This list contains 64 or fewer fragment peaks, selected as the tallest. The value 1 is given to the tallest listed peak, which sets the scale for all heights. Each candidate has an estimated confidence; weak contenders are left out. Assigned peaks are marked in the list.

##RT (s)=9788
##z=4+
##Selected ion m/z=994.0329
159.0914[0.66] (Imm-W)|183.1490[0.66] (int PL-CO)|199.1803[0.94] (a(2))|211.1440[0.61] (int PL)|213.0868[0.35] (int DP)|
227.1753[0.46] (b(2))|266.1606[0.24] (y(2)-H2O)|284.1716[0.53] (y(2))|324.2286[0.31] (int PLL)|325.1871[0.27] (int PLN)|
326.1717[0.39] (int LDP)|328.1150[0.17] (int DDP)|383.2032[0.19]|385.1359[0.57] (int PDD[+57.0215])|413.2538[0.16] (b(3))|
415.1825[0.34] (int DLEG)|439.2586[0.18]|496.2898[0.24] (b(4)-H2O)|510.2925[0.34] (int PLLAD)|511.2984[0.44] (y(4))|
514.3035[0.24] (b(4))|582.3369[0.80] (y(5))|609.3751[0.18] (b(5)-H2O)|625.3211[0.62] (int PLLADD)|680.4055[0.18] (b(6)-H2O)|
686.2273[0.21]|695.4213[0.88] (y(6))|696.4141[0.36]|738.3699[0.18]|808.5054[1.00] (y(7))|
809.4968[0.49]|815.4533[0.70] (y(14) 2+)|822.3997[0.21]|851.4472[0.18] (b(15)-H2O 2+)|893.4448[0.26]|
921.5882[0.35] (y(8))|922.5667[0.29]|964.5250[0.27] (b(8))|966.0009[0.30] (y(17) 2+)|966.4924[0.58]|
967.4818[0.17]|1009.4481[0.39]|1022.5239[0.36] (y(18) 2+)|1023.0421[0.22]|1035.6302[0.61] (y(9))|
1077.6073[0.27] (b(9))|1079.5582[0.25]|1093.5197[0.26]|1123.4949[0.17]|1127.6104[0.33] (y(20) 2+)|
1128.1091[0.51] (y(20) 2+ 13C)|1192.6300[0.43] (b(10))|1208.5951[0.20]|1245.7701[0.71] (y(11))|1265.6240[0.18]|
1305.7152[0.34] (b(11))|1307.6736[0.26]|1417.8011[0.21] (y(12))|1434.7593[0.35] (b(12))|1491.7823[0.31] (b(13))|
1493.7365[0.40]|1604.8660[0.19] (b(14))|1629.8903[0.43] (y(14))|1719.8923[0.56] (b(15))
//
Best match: LIWTIAEHIDLEGLDPLLADDPDD[+57.0215]PLNIIIANIHK - likely or LIWTIAEHIDLEGLDPLLADDPD[+57.0215]DPLNIIIANIHK - unlikely
Too few site-determining ions to place the modification firmly.

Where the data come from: The sample was sourced from Arabidopsis thaliana. The proteins were cleaved with trypsin.